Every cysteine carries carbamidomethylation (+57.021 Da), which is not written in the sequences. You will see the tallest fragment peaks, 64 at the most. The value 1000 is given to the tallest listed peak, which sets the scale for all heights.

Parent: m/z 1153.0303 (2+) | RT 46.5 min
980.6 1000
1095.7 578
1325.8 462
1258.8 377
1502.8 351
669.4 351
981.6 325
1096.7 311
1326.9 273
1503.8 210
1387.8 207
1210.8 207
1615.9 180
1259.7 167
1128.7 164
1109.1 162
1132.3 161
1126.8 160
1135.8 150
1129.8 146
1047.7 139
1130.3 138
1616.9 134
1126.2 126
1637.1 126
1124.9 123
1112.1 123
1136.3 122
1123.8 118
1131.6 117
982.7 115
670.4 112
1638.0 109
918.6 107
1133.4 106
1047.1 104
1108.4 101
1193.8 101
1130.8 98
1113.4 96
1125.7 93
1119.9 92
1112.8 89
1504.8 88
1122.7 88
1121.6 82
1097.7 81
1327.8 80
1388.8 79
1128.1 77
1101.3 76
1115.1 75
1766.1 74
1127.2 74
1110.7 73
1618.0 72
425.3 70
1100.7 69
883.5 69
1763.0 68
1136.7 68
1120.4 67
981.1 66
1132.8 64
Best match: LVTDNFLEDYDPTIEDSYR
Probability correct: 95%
Modified residues: none | Formula: C102H149N23O38 | Calculated monoisotopic mass: 2304.0434 Da | Error: +1.2 ppm | Explained intensity: 55% | Cleavages seen: 11 of 18 | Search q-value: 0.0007 | Precursor neutral mass: 2304.046 Da
Assigned peaks: 425.3 [y3] | 669.4 [y5] | 883.5 [y7] | 980.6 [y8] | 1095.7 [y9] | 1258.8 [y10] | 1502.8 [y12] | 1615.9 [y13] | 1763.0 [y14] | 1047.1 [y17++] | 1047.7 [b9] | 1210.8 [b10] | 1325.8 [b11] | 1637.1 [b14] | 1766.1 [b15] | 1193.8 [b10-NH3] | 670.4 [y5 isotope] | 1096.7 [y9 isotope] | 1259.7 [y10 isotope] | 1326.9 [b11 isotope] | 1503.8 [y12 isotope] | 1616.9 [y13 isotope] | 1638.0 [b14 isotope]

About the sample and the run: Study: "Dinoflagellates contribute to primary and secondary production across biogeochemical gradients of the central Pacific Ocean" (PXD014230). Conditions of this sample: organism: marine plankton community; material: particulate biomass on filter; setting: 200 m depth; station: 5. The protease used was trypsin. The mass spectrometer used for acquisition was Orbitrap Fusion. Fragment tolerance: 0.5 m/z.